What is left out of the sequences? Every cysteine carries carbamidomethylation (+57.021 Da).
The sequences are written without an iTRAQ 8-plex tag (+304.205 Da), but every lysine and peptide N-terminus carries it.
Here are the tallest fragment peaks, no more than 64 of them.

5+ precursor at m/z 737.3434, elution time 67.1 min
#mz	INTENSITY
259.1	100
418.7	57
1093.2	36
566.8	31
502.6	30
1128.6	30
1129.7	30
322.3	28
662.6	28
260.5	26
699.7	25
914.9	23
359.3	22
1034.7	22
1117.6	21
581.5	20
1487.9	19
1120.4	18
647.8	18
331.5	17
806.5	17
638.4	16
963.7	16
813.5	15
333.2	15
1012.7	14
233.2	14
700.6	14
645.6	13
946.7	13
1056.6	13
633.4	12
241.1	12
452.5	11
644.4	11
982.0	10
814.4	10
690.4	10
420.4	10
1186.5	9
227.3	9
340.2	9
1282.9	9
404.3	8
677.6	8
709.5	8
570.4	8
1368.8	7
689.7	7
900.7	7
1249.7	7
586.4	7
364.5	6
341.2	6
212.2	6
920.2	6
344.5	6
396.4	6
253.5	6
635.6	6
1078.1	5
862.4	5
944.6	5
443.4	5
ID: LYQSAGGM[+15.9949]PGGM[+15.9949]PGGFPGGGAPPSGGASSGPTIEEVD, 0.60
Annotation:
mz,ion
233.2,y2
946.7,y9
418.7,b1
581.5,b2
709.5,b3
1128.6,b8
1282.9,b10
586.4,y5-H2O
963.7,b7-H2O

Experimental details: Sampled organism(s): Rattus rattus. Recorded for this sample: material: INS-1E insulinoma cells; strain: INS-1E. Protease: trypsin. Spectra from LTQ Orbitrap Velos, fragmentation method CID. Fragment tolerance: 0.5 m/z.